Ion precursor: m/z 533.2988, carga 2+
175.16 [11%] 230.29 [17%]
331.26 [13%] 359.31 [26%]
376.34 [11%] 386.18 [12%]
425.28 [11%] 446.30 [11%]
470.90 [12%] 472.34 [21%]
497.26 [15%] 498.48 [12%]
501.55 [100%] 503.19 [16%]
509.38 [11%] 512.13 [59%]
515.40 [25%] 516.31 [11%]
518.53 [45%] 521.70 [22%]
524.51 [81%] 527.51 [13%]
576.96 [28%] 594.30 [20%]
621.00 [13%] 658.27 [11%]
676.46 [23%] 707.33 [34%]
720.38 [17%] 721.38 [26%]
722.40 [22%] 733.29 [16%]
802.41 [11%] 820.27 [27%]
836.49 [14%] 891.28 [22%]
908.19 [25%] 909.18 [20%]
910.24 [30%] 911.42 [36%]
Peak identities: 175.16 [y1 +R]; 594.30 [y6]; 707.33 [y7 +L]; 359.31 [b1 +[TMT6plex]-E]; 472.34 [b2 +L]; 676.46 [b4 +GF]; 733.29 [b5 +G]; 820.27 [b6 +S]; 891.28 [b7 +A]; 658.27 [b4-H2O]; 802.41 [b6-H2O]; 331.26 [a1]; 501.55 [a3]; 524.51 [parent-H2O²⁺]
Match: [TMT6plex]-ELGFGSAR (prob. 99%)
Calculated mass: 1064.5817 Da; Share of listed intensity explained: 44%; Bond coverage: 6 of 7; Protein match: Lysyl oxidase homolog 3 (LOXL3, P58215); Order not shown by the fragments: G3-F4

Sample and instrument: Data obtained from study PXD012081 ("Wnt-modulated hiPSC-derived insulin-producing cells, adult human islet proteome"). Source organism: Homo sapiens. The sample: run type: fraction series; material: hiPSC-derived pancreatic endocrine cells and adult pancreatic islets (mixed in TMT pool); extract: basic pH reversed-phase peptide fraction. The protease here was trypsin. Note that the data were acquired on Orbitrap Fusion with CID fragmentation. Fragments were measured at unit resolution, so match them within 0.5 m/z.